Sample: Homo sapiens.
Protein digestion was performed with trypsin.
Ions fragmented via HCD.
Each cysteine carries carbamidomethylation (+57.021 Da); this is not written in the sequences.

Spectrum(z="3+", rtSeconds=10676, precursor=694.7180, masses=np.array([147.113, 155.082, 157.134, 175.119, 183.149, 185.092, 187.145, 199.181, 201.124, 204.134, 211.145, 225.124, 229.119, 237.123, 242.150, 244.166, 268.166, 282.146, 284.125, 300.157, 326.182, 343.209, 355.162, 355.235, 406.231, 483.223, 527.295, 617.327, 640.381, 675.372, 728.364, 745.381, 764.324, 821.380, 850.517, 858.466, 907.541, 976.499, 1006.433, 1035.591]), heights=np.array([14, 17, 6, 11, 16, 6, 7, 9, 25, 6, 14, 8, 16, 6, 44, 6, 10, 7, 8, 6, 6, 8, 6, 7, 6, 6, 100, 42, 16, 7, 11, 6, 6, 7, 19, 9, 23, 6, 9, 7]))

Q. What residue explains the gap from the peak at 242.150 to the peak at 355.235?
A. Gap 113.085: leucine or isoleucine (L/I), residue mass 113.084.

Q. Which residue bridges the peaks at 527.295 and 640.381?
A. The spacing comes out at 113.086. That corresponds to leucine or isoleucine (L/I), residue mass 113.084.

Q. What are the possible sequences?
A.
1. LQIGPPSPGEAQGPLLPSPAR (confidence 99%)

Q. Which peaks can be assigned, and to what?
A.
- internal-GP, 155.082
- y1, 175.119
- internal-PL-28, 183.149
- internal-PS, 185.092
- internal-PL, 211.145
- b2-17, 225.124
- b2, 242.150
- internal-IGP, 268.166
- internal-PPS, 282.146
- internal-PGE, 284.125
- y3-17, 326.182
- y3, 343.209
- internal-PGEA, 355.162
- b3, 355.235
- internal-PGEAQ, 483.223
- y5, 527.295
- y6, 640.381
- y8, 850.517
- y9, 907.541
- y10, 1035.591

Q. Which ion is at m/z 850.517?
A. The peak at m/z 850.517 belongs to y8, i.e. the last 8 residues (PLLPSPAR), charge 1+.

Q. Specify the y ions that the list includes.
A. y1, y3, y5, y6, y8, y9 and y10.

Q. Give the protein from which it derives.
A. Nck-associated protein 5-like (NCKAP5L, Q9HCH0), residues 434 to 454.

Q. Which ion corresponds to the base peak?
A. Assignment for m/z 527.295: y5, i.e. the last 5 residues (PSPAR), charge 1+.